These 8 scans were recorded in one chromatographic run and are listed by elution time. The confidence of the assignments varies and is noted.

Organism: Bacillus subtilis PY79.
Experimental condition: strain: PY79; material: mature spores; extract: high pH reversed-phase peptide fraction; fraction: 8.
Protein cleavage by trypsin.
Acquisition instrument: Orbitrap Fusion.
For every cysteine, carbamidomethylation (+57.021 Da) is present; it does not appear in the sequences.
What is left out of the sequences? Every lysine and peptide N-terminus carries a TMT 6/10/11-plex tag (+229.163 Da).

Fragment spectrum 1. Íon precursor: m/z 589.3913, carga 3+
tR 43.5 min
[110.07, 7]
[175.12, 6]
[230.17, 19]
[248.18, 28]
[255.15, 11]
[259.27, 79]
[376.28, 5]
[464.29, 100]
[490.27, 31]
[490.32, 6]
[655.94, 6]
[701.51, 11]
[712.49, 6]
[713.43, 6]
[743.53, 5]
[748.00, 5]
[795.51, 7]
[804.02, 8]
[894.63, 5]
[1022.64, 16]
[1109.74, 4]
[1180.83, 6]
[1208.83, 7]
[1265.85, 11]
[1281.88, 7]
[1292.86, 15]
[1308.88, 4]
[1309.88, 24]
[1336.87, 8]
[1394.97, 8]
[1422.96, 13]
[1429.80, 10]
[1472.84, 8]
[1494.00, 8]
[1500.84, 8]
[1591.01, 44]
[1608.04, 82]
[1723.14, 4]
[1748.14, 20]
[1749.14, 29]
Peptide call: KRPVIGVTLAPR as its M+1 isotope [99%]
PTMs: only the fixed ones
Theoretical neutral mass: 1764.1504 Da
Peak annotations:
175.12: y_1
230.17: whole tag
255.15: y_2-NH3
713.43: y_7
743.53: b_2
1022.64: y_10
1180.83: a_7
1208.83: b_7
1281.88: a_8
1292.86: b_8-NH3
1309.88: b_8
1394.97: a_9
1422.96: b_9
1494.00: b_10

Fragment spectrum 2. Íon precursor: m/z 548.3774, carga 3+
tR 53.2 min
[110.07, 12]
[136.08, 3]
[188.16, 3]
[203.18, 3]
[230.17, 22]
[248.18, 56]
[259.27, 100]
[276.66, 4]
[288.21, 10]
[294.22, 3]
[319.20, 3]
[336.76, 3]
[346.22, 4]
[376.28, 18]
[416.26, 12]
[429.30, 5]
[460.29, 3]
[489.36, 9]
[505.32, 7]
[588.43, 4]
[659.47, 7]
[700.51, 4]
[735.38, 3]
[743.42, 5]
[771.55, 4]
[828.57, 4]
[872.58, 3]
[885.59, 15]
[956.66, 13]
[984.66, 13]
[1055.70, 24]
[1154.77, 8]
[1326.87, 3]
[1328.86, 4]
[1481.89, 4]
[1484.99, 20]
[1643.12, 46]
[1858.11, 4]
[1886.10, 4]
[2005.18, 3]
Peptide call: KLAGGVAVIK [99%]
PTMs: only the fixed ones
Theoretical neutral mass: 1642.1114 Da
Peak annotations:
230.17: whole tag
294.22: b_1²⁺
376.28: y_1
489.36: y_2
588.43: y_3
659.47: y_4
700.51: b_2
771.55: b_3
828.57: b_4
872.58: y_7
885.59: b_5
956.66: a_6
984.66: b_6
1055.70: b_7
1154.77: b_8
1643.12: precursor

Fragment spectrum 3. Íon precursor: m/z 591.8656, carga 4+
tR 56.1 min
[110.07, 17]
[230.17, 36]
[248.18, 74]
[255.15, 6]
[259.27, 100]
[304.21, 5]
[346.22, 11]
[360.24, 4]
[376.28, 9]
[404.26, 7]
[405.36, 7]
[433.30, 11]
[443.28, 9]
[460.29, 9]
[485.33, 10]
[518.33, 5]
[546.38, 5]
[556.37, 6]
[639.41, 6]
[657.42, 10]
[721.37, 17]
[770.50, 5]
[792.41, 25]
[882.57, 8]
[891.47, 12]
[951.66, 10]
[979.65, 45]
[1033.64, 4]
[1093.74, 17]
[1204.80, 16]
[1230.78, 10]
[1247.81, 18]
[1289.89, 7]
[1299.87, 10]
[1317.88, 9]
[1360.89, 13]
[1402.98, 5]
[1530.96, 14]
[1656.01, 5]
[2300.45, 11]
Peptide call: unidentified

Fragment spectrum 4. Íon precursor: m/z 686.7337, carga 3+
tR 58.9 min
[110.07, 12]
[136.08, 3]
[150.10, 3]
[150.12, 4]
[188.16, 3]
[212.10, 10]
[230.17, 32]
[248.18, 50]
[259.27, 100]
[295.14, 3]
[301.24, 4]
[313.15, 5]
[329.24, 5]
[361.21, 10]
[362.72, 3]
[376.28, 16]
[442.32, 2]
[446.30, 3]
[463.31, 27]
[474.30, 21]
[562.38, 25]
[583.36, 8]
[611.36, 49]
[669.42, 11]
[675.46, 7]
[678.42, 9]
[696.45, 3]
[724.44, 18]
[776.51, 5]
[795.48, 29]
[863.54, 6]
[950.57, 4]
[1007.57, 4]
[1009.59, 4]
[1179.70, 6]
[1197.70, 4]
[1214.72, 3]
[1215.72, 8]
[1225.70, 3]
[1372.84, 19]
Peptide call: MIHLAPNTSSTIVSK as its M+1 isotope [95%]
PTMs: only the fixed ones
Theoretical neutral mass: 2056.1756 Da
Peak annotations:
110.07: immonium H
212.10: int(PN)
230.17: whole tag
295.14: int(PNT-H2O)
313.15: int(PNT)
361.21: b_1
362.72: b_4²⁺
376.28: y_1
446.30: a_2
463.31: y_2
474.30: b_2
562.38: y_3
583.36: a_3
611.36: b_3
675.46: y_4
696.45: a_4
724.44: b_4
776.51: y_5
795.48: b_5
863.54: y_6
950.57: y_7

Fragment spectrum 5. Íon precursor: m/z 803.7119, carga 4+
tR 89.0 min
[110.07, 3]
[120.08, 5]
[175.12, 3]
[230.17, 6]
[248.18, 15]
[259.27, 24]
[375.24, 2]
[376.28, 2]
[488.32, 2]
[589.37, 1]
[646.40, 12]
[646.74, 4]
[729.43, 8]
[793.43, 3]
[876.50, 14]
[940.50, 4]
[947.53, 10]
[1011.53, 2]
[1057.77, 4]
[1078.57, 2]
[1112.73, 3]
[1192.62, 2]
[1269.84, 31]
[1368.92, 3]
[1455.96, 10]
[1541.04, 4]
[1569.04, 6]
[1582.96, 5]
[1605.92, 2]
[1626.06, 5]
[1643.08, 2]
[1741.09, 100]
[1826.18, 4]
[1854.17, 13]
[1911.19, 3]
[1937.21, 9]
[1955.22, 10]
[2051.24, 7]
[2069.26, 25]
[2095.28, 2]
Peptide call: LKKPDVSLGDITNMAFM[Oxidation]GTIVTR as its M+1 isotope [98%]
PTMs: oxidation on M17
Theoretical neutral mass: 3209.8125 Da
Peak annotations:
120.08: immonium F
175.12: y_1
230.17: whole tag
375.24: y_3
488.32: y_4
589.37: y_5
646.40: y_6
729.43: y_7-CH4SO
793.43: y_7
876.50: y_8-CH4SO
940.50: y_8
947.53: y_9-CH4SO
1011.53: y_9
1057.77: b_3
1078.57: y_10-CH4SO
1192.62: y_11-CH4SO
1368.92: b_6
1455.96: b_7
1541.04: a_8
1569.04: b_8
1605.92: precursor²⁺
1626.06: b_9
1741.09: b_10
1826.18: a_11
1854.17: b_11
1937.21: b_12-H2O
1955.22: b_12
2051.24: b_13-H2O
2069.26: b_13

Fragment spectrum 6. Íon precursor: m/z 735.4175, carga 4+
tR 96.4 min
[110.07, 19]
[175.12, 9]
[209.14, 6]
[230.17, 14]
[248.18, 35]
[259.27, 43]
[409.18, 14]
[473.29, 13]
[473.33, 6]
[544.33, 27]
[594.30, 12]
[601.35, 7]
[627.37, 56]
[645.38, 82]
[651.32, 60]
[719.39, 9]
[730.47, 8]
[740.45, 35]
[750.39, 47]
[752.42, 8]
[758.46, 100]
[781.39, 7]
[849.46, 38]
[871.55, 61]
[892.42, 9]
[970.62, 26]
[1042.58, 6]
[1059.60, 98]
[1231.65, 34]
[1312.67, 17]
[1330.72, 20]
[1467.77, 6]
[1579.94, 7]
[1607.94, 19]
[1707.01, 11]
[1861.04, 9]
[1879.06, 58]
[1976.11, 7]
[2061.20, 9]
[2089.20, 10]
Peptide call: GSVATLLVQTGTLHVGDPIVVGNTFGR as its M+1 isotope [99%]
PTMs: only the fixed ones
Theoretical neutral mass: 2936.6286 Da
Peak annotations:
110.07: immonium H
175.12: y_1
230.17: whole tag
409.18: int(HVGD)
473.29: b_3
544.33: b_4
594.30: y_5
627.37: b_5-H2O
645.38: b_5
651.32: y_6
730.47: a_6
740.45: b_6-H2O
750.39: y_7
758.46: b_6
849.46: y_8
871.55: b_7
970.62: b_8
1042.58: y_10-NH3
1059.60: y_10
1231.65: y_12
1330.72: y_13
1467.77: y_14
1579.94: a_14
1607.94: b_14
1707.01: b_15
1861.04: b_17-H2O
1879.06: b_17
1976.11: b_18
2061.20: a_19
2089.20: b_19

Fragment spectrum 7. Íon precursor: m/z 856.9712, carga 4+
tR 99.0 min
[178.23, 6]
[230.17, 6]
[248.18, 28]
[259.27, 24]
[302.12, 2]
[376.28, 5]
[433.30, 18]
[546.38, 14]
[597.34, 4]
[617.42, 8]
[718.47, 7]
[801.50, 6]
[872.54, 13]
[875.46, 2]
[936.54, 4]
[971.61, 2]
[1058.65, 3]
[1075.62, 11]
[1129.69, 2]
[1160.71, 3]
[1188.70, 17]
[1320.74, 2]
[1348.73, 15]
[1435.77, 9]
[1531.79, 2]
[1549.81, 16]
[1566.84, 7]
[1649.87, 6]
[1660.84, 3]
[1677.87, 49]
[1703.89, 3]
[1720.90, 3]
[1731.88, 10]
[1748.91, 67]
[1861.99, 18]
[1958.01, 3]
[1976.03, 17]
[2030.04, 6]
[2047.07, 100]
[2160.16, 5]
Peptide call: DKATSNICSNQALNALAASVAM[Oxidation]TALGK as its M+1 isotope [99%]
PTMs: oxidation on M22
Theoretical neutral mass: 3422.8470 Da
Peak annotations:
230.17: whole tag
376.28: y_1
433.30: y_2
546.38: y_3
617.42: y_4
718.47: y_5
801.50: y_6-CH4SO
872.54: y_7-CH4SO
936.54: y_7
971.61: y_8-CH4SO
1058.65: y_9-CH4SO
1075.62: b_6
1129.69: y_10-CH4SO
1160.71: a_7
1188.70: b_7
1320.74: a_8
1348.73: b_8
1435.77: b_9
1531.79: b_10-H2O
1549.81: b_10
1649.87: a_11
1660.84: b_11-NH3
1677.87: b_11
1720.90: a_12
1731.88: b_12-NH3
1748.91: b_12
1861.99: b_13
1958.01: b_14-H2O
1976.03: b_14
2030.04: b_15-NH3
2047.07: b_15
2160.16: b_16

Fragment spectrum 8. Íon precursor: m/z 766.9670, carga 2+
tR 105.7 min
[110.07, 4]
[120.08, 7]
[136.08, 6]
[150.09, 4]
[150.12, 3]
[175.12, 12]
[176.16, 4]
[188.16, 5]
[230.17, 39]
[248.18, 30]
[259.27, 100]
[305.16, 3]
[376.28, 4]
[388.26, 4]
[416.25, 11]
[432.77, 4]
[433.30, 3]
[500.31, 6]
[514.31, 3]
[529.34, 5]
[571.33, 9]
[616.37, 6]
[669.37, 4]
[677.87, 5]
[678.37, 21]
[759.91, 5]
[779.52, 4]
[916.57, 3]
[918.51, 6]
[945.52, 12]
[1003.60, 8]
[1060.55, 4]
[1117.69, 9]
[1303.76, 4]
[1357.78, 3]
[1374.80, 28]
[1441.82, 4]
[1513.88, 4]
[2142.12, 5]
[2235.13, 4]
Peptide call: WISPFGLTLIR as its M+1 isotope [70%]
Peak annotations:
120.08: immonium F
175.12: y_1
230.17: whole tag
388.26: a_1
416.25: b_1
529.34: b_2
616.37: b_3
916.57: y_8
1003.60: y_9